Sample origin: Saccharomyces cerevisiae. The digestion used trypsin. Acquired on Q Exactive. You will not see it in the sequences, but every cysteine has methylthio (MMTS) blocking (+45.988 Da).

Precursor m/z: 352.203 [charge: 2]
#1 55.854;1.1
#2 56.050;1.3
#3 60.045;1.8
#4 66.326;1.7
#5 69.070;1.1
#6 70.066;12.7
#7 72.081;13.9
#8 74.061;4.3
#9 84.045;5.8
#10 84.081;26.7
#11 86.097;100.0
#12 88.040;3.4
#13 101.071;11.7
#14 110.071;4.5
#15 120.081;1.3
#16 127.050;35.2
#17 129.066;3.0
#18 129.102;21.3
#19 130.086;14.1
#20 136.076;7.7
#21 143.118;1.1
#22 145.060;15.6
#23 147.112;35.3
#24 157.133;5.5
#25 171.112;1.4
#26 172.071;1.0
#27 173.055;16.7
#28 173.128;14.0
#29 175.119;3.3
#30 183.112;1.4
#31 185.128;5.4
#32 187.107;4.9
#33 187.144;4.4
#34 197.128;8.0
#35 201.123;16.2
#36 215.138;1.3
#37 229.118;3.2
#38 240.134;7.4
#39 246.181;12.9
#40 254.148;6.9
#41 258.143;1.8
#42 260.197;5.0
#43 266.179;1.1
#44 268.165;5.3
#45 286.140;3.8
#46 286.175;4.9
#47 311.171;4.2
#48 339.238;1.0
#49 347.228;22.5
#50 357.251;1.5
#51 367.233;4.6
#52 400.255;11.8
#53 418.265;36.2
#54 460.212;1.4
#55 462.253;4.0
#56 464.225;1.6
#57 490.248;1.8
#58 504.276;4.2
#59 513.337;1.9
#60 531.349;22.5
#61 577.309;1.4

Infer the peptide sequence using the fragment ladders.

Charge 2+ and m/z 352.203 put the neutral mass of the precursor at 702.391 Da.

y series | from C-terminus | start H2O + H+ (19.018):
y1 147.112: +128.094 = K
y2 246.181: +99.069 = V
y3 347.228: +101.047 = T
y4 418.265: +71.037 = A
y5 531.349: +113.084 = L/I
Whole peptide (MH+) minus the last y ion: 172.05 = perhaps D + G (order unknown)

The b ladder begins at 1.007 (a proton) and is read from the N-terminus:
b2 173.055: +172.048 = perhaps D + G (order unknown)
b3 286.140: +113.085 = L/I

These singly charged ions give only part of the sequence: <172.048>LATVK. L stands for leucine or isoleucine, which have the same mass.

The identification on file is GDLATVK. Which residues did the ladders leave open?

GD accounts for the 172.048 gap (calc. 172.048).
Whole peptide: calculated 702.391 Da, measured 702.391.

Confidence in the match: high, 99%
Annotated peaks: Imm-V (72.081); Imm-T (74.061); Imm-K-NH3 (84.081); Imm-L/I (86.097); Imm-D (88.040); y1-H2O (129.102); y1-NH3 (130.086); a2 (145.060); y1 (147.112); internal-LA-CO (157.133); b2 (173.055); internal-LA (185.128); y4-NH3 2+ (201.123); internal-DL (229.118); y2 (246.181); a3 (258.143); y5 2+ (266.179); internal-LAT-H2O (268.165); b3 (286.140); internal-LAT (286.175); y3 (347.228); y4-H2O (400.255); y4 (418.265); y5-H2O (513.337); y5 (531.349)